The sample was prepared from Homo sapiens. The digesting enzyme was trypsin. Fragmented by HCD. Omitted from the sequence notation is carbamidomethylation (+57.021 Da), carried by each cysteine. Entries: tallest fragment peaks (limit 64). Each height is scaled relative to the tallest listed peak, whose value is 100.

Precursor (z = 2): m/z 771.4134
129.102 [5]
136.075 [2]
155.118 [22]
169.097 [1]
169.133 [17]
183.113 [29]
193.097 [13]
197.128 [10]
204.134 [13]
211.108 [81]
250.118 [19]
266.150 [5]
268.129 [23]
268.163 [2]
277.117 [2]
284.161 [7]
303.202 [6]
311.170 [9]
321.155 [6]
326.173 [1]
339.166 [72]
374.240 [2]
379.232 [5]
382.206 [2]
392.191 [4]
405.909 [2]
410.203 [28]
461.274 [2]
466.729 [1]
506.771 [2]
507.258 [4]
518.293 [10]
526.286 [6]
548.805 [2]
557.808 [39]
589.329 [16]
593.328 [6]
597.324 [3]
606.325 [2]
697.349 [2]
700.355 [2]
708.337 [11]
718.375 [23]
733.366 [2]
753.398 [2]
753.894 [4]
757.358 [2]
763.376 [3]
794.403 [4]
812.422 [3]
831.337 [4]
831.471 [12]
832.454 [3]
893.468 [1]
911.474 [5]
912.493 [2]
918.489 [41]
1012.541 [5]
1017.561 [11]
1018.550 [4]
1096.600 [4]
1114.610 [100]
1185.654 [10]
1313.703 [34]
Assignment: (ac)-VSGAAPVSIEAGSAVGK
Confidence: 99%
Alternatives: none
PTMs: acetylation on the N-terminus
Theoretical neutral mass: 1540.8097 Da
Mass error: +1.7 ppm
Matched intensity: 75%
Bond coverage: 12 of 16
Protein: Mucin-20 (MUC20, Q8N307)
Order taken from the database: V1-S2, G3-A4, S8-I9, G16-K17
Ion assignments:
129.102 [5] [y1-H2O]
136.075 [2] [?]
155.118 [22] [?]
169.097 [1] [int AP]
169.133 [17] [int PV-CO]
183.113 [29] [?]
193.097 [13] [?]
197.128 [10] [int PV]
204.134 [13] [y2]
211.108 [81] [b2-H2O]
250.118 [19] [?]
266.150 [5] [int PVS-H2O]
268.129 [23] [b3-H2O]
268.163 [2] [?]
277.117 [2] [?]
284.161 [7] [int PVS]
303.202 [6] [y3]
311.170 [9] [?]
321.155 [6] [?]
326.173 [1] [?]
339.166 [72] [b4-H2O]
374.240 [2] [y4]
379.232 [5] [?]
382.206 [2] [?]
392.191 [4] [?]
405.909 [2] [?]
410.203 [28] [b5-H2O]
461.274 [2] [y5]
466.729 [1] [?]
506.771 [2] [?]
507.258 [4] [b6-H2O]
518.293 [10] [y6]
526.286 [6] [int PVSIE]
548.805 [2] [y12-H2O++]
557.808 [39] [y12++]
589.329 [16] [y7]
593.328 [6] [y13++]
597.324 [3] [int PVSIEA]
606.325 [2] [b7-H2O]
697.349 [2] [?]
700.355 [2] [y8-H2O]
708.337 [11] [?]
718.375 [23] [y8]
733.366 [2] [?]
753.398 [2] [?]
753.894 [4] [?]
757.358 [2] [?]
763.376 [3] [?]
794.403 [4] [?]
812.422 [3] [?]
831.337 [4] [?]
831.471 [12] [?]
832.454 [3] [?]
893.468 [1] [?]
911.474 [5] [?]
912.493 [2] [?]
918.489 [41] [y10]
1012.541 [5] [?]
1017.561 [11] [y11]
1018.550 [4] [?]
1096.600 [4] [y12-H2O]
1114.610 [100] [y12]
1185.654 [10] [y13]
1313.703 [34] [y15]